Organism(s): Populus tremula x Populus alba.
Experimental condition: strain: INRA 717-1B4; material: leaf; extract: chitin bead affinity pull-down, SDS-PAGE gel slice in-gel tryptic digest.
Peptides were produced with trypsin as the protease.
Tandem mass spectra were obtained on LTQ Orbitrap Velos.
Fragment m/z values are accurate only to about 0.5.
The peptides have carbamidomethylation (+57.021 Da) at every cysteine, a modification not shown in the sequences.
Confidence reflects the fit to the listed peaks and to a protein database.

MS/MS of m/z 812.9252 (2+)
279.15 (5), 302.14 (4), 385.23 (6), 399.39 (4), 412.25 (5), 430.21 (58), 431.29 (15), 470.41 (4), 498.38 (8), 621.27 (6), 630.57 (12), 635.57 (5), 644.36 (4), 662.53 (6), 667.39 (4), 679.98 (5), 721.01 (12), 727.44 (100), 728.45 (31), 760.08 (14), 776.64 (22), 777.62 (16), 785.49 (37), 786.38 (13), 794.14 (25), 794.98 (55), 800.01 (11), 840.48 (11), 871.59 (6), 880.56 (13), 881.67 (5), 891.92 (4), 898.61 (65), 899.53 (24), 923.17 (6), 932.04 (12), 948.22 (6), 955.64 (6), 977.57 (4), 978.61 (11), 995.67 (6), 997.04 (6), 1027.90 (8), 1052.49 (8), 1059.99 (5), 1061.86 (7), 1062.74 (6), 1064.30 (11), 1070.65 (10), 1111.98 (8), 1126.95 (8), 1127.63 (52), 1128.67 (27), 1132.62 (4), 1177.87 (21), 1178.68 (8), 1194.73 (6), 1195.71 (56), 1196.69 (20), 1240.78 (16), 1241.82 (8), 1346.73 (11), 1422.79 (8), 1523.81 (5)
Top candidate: LAAELGDDIPSLPEGK, 99%
Mods: none | Chemical formula: C71H117N17O26 | Calculated mass: 1623.8356 Da | Share of listed intensity explained: 68% | Cleavages seen: 9 of 15 | Precursor neutral mass: 1623.836 Da
Ion assignments: 727.44 (y7) | 898.61 (b9) | 430.21 (y4) | 1195.71 (b12) | 1127.63 (y11) | 785.49 (b8) | 728.45 (y7+i) | 1128.67 (y11+i) | 899.53 (b9+i) | 1177.87 (b12-H2O) | 1196.69 (b12+i) | 1240.78 (y12) | 431.29 (y4+i) | 786.38 (b8+i) | 880.56 (b9-H2O) | 630.57 (y6) | 721.01 (y14^2) | 840.48 (y8) | 1070.65 (y10) | 1422.79 (y14-H2O) | 1052.49 (y10-H2O) | 498.38 (b5) | 1241.82 (y12+i) | 1178.68 (b12-H2O+i) | 385.23 (b4) | 995.67 (b10) | 955.64 (y9) | 881.67 (b9-H2O+i) | 977.57 (b10-H2O) | 470.41 (a5)